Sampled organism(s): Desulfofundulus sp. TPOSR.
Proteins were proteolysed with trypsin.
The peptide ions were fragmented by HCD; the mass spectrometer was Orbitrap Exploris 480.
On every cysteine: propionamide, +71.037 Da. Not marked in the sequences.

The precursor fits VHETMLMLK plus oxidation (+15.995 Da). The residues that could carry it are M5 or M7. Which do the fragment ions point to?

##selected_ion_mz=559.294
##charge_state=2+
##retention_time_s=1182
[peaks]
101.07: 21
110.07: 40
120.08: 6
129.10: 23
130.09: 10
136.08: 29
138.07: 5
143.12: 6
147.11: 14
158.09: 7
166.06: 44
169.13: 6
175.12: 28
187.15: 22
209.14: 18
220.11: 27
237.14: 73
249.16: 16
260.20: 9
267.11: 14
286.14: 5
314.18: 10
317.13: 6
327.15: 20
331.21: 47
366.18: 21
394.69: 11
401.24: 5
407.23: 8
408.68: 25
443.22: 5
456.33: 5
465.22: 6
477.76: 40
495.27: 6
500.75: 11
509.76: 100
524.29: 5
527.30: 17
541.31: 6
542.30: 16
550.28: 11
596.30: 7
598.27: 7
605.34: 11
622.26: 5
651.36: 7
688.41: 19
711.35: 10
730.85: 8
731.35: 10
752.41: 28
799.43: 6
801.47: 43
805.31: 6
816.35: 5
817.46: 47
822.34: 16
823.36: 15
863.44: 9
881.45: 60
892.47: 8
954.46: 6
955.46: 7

The location is M7: VHETMLM[+15.9949]LK. Localization to M7 is in line with y3 at 407.23, b5 at 598.27 and b6 at 711.35; localization to M5 is not.

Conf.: high, 99%
Annotated peaks: 147.11 [y1 +K], 260.20 [y2 +L], 407.23 [y3 +M[+15.9949]], 651.36 [y5 +ML], 752.41 [y6 +T], 881.45 [y7 +E], 509.76 [y8++ +H], 237.14 [b2 +VH], 366.18 [b3 +E], 598.27 [b5 +TM], 711.35 [b6 +L], 129.10 [y1-H2O], 130.09 [y1-NH3], 688.41 [y6-CH4SO], 817.46 [y7-CH4SO], 863.44 [y7-H2O], 477.76 [y8-CH4SO++], 500.75 [y8-H2O++], 209.14 [a2], 527.30 [prec-CH4SO++], 110.07 [imm. H]